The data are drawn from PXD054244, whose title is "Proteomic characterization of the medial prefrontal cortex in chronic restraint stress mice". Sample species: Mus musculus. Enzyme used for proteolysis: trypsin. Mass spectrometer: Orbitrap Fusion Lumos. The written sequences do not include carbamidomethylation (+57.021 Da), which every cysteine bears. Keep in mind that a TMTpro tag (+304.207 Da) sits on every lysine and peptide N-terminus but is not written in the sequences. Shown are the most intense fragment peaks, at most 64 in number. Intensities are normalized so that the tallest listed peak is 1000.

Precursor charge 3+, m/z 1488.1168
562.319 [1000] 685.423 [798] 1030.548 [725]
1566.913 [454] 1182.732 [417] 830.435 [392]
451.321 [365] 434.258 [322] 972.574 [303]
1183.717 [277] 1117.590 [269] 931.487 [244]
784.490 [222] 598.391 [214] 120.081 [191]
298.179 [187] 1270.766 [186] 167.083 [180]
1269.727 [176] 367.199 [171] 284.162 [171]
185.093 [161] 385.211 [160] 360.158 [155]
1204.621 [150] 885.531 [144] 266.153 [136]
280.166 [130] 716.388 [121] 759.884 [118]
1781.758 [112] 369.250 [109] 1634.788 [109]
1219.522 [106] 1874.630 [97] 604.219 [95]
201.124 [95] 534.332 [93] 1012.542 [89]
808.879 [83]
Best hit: EQPGNTVSSGQEDFPSVLFETAASLPSLSPLSTVSFK (probable)
Monoisotopic mass: 4461.3088 Da
Precursor error: +4.4 ppm
Intensity explained: 80%
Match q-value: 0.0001
Protein match: Reticulon-4 (Rtn4, Q99P72)
Measured neutral mass: 4461.329 Da
Labelled peaks: 562.319 b2, 685.423 y3, 1030.548 b7, 1566.913 y12, 830.435 b5, 451.321 y1, 434.258 b1, 972.574 y6, 1117.590 b8, 931.487 b6, 784.490 y4, 598.391 y2, 120.081 imm(F), 298.179 SLP internal, 167.083 PS-H2O internal, 1269.727 y9, 284.162 PSV internal, 185.093 PS internal, 385.211 SLPS internal, 360.158 DFP internal, 1204.621 b9, 885.531 y5, 266.153 PSV-H2O internal, 280.166 SLP-H2O internal, 716.388 b4, 201.124 TV internal, 534.332 y7-H2O(2+), 1012.542 b7-H2O